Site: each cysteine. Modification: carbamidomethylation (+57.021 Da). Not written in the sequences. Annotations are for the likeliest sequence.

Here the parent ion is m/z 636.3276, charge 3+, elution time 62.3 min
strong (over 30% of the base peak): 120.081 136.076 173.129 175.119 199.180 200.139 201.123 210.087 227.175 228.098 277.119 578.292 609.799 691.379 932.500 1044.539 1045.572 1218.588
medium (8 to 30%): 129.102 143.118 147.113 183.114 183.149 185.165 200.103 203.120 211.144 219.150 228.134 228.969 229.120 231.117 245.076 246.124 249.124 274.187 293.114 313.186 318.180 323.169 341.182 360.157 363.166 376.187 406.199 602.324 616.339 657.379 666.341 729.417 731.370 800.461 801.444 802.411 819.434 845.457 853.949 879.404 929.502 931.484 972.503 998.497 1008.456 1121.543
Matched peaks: a2 (173.129) | Imm-F (120.081) | y10²⁺ (609.799) | y10 (1218.588) | b2 (201.123) | Imm-Y (136.076) | y1 (175.119) | internal FEV (376.187) | y8 (1008.456) | y7 (879.404) | y9 (1121.543) | b2-H2O (183.114) | y11²⁺ (666.341)
What it could be: {"SIFEVIPLEGSHYYPR": 0.90}
Modified residues: none | Molecular formula: C90H131N21O25 | Theoretical neutral mass: 1905.9625 Da | Explained intensity: 32% | Bond coverage: 7 of 15 | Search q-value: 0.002 | Precursor neutral mass: 1905.961 Da | Termini: one end was not made by the enzyme | Residues whose order the peaks leave open: S1-I2, F3-V5, G10-P15

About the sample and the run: Sample conditions: organism: Metallosphaera javensis; material: whole cells; treatment: none (host monoculture). The sample was digested using trypsin. The fragmentation method was HCD, and the measurements were made on Orbitrap Exploris 480.